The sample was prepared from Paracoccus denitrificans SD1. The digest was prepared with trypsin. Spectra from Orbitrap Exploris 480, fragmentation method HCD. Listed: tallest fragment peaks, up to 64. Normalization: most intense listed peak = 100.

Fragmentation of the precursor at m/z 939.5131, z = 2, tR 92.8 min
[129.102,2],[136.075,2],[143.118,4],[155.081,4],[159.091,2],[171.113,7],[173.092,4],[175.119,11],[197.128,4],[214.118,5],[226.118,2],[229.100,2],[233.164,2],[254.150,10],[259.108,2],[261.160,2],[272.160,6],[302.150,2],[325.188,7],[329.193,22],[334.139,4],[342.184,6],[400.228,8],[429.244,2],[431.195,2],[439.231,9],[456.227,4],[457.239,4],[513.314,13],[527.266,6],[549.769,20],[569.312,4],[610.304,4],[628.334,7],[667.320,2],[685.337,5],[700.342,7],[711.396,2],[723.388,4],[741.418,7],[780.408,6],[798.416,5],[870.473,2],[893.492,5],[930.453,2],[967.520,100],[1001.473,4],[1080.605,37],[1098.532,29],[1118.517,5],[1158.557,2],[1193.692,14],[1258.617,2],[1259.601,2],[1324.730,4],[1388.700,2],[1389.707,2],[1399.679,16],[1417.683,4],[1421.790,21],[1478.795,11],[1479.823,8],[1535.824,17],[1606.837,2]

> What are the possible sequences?
VATAGGPMLLPELDLAPGR (99%)

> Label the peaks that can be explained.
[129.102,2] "n/a",[136.075,2] "n/a",[143.118,4] "a2",[155.081,4] "GP internal",[159.091,2] "n/a",[171.113,7] "b2",[173.092,4] "AT internal",[175.119,11] "y1",[197.128,4] "n/a",[214.118,5] "n/a",[226.118,2] "APG internal",[229.100,2] "PM internal",[233.164,2] "n/a",[254.150,10] "b3-H2O",[259.108,2] "n/a",[261.160,2] "n/a",[272.160,6] "b3",[302.150,2] "n/a",[325.188,7] "b4-H2O",[329.193,22] "y3",[334.139,4] "n/a",[342.184,6] "PML internal",[400.228,8] "y4",[429.244,2] "a6",[431.195,2] "n/a",[439.231,9] "b6-H2O",[456.227,4] "n/a",[457.239,4] "b6",[513.314,13] "y5",[527.266,6] "n/a",[549.769,20] "n/a",[569.312,4] "n/a",[610.304,4] "n/a",[628.334,7] "y6",[667.320,2] "b8-H2O",[685.337,5] "b8",[700.342,7] "n/a",[711.396,2] "y13^2",[723.388,4] "n/a",[741.418,7] "y7",[780.408,6] "b9-H2O",[798.416,5] "b9",[870.473,2] "y8",[893.492,5] "b10-H2O",[930.453,2] "n/a",[967.520,100] "y9",[1001.473,4] "n/a",[1080.605,37] "y10",[1098.532,29] "n/a",[1118.517,5] "n/a",[1158.557,2] "n/a",[1193.692,14] "y11",[1258.617,2] "n/a",[1259.601,2] "n/a",[1324.730,4] "y12",[1388.700,2] "n/a",[1389.707,2] "n/a",[1399.679,16] "n/a",[1417.683,4] "n/a",[1421.790,21] "y13",[1478.795,11] "b15",[1479.823,8] "n/a",[1535.824,17] "y15",[1606.837,2] "n/a"

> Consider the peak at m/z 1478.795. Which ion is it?
m/z 1478.795 is due to b15, that is, the first 15 residues (VATAGGPMLLPELDL), charge 1+.